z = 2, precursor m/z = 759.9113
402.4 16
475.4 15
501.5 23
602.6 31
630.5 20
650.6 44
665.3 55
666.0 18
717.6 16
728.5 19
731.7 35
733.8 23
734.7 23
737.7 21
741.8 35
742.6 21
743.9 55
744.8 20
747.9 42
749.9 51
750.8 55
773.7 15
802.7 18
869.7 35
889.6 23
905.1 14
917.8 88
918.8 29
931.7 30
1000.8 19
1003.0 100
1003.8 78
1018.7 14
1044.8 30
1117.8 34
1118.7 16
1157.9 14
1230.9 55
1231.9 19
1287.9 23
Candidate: DFVILEATEVIGGR - almost certain
Chemical formula: C68H111N17O22
Precursor error: -0.6 ppm
Bond coverage: 10 of 13
Measured neutral mass: 1517.808 Da
Annotation: parent-H2O^2+ 750.8 | b11 1230.9 | y7 731.7 | b10 1117.8 | y9 931.7 | y10 1044.8 | b8 889.6 | b12 1287.9 | y5 501.5 | y6 630.5 | b9-H2O 1000.8 | b11 isotope 1231.9 | y8 802.7 | b10 isotope 1118.7 | y4 402.4 | b6 717.6 | b4 475.4 | b9 1018.7 | y11 1157.9

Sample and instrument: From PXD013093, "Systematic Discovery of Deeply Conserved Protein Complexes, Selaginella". Sample species: Selaginella moellendorffii. Proteins were proteolysed with trypsin. MS instrument: Orbitrap Fusion Lumos. Fragment masses are of low resolution, good to about 0.5 m/z.